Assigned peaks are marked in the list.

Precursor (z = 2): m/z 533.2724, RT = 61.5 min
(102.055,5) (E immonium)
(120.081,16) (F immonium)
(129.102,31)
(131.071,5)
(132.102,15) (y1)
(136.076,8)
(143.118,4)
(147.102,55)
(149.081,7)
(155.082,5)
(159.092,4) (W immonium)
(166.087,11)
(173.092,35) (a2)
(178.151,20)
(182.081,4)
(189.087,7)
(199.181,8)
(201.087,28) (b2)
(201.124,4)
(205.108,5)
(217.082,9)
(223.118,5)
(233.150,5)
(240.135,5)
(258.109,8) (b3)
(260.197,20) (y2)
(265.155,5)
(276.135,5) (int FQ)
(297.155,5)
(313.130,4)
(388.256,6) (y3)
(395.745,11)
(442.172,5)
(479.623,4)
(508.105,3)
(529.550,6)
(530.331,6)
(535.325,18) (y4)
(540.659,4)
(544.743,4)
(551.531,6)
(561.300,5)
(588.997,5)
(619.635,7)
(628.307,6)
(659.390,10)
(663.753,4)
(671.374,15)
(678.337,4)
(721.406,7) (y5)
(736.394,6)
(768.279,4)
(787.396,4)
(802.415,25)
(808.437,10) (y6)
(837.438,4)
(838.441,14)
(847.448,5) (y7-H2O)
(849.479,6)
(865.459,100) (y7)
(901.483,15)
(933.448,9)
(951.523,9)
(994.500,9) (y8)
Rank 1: AEGSWFQKI [0.99]
Molecular formula: C50H72N12O14; Error: +1.1 ppm; Intensity explained: 42%; From protein: Rho guanine nucleotide exchange factor 1 (ARHGEF1, Q92888); Protein's organism: Homo sapiens; Order not fixed by the main ion series: none

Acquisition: The sample derives from Homo sapiens. Recorded for this sample: strain: ECN90 beta-cell line; material: pancreatic beta cells; treatment: interferon-alpha; fraction: odd HPLC fractions pool. A protease was not used on the sample before the peptides were measured. Instrument: Q Exactive HF.